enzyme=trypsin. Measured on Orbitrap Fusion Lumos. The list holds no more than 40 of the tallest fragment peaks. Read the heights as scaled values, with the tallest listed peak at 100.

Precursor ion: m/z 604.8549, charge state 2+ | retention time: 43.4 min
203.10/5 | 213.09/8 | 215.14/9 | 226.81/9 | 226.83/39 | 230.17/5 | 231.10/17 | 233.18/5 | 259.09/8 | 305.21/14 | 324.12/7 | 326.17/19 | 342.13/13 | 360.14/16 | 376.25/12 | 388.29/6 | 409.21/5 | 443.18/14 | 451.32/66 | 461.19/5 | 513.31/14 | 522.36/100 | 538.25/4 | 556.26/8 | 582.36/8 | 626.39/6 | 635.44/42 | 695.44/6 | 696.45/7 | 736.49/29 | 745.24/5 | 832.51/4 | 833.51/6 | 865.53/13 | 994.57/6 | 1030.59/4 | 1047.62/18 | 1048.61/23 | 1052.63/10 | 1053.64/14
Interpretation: ITEETLAK[TMTpro], near certain
Precursor mass error: -2.7 ppm; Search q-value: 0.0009; Neutral mass: 1207.695 Da
Marked peaks: 203.10 (internal-TE-CO) | 213.09 (internal-TE-H2O) | 215.14 (b2) | 231.10 (internal-TE) | 259.09 (internal-EE) | 305.21 (tag ion) | 326.17 (b3-H2O) | 342.13 (internal-TEE-H2O) | 360.14 (internal-TEE) | 451.32 (y1) | 461.19 (internal-TEET) | 522.36 (y2) | 556.26 (b5-H2O) | 635.44 (y3) | 736.49 (y4) | 865.53 (y5) | 994.57 (y6)